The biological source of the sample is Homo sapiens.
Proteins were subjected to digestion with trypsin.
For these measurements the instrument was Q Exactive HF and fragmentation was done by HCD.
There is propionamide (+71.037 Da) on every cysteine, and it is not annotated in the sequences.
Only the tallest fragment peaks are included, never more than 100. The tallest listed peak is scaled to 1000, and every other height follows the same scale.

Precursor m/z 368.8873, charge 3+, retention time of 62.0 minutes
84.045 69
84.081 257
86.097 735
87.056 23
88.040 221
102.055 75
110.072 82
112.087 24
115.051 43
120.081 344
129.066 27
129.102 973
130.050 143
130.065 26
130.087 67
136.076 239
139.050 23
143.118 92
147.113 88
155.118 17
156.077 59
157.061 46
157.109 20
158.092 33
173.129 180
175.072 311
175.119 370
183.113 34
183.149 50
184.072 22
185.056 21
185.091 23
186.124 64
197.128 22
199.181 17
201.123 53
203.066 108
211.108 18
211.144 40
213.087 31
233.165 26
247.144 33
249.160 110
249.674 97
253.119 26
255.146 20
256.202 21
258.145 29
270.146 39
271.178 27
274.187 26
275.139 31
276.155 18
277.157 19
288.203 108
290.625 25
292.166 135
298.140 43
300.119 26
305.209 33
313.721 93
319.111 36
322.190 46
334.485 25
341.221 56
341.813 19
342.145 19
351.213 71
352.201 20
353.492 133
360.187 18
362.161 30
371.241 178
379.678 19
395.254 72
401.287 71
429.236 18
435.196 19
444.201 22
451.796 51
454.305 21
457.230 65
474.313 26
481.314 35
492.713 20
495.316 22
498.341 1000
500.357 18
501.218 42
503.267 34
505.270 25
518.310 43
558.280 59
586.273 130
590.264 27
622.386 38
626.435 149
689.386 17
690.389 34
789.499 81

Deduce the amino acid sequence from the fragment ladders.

Precursor at m/z 368.8873 and 3+, hence neutral mass 1103.640 Da.

y-ion series, C-terminus onward, starting at 19.018 (water plus a proton):
y1 175.119: +156.101 = R
y2 288.203: +113.084 = L/I
y3 401.287: +113.084 = L/I
y4 498.341: +97.054 = P
y5 626.435: +128.094 = K
y6 789.499: +163.064 = Y
From the last y ion up to MH+: 315.15 = an open gap

These singly charged ions give only part of the sequence: (315.15 Da)YKPLLR. Any L could be I.

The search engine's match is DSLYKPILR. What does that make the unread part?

315.15: DSL, 315.143 by calculation
The peptide's calculated mass is 1103.634 Da.

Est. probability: 0.99
Ions assigned:
175.119  y1
288.203  y2
401.287  y3
498.341  y4
249.674  y4++
626.435  y5
313.721  y5++
789.499  y6
395.254  y6++
451.796  y7++
495.316  y8++
203.066  b2
157.109  y1-H2O
158.092  y1-NH3
271.178  y2-NH3
481.314  y4-NH3
305.209  y5-NH3++
185.056  b2-H2O
298.140  b3-H2O
88.040  a1
175.072  a2
173.129  internal SL-CO
183.113  internal SL-H2O
183.149  internal PI-CO
201.123  internal SL
211.144  internal PI
249.160  internal LY-CO
277.157  internal LY
292.166  internal YK
84.081  K-NH3 immonium
86.097  L/I immonium
112.087  R-NH3 immonium
136.076  Y immonium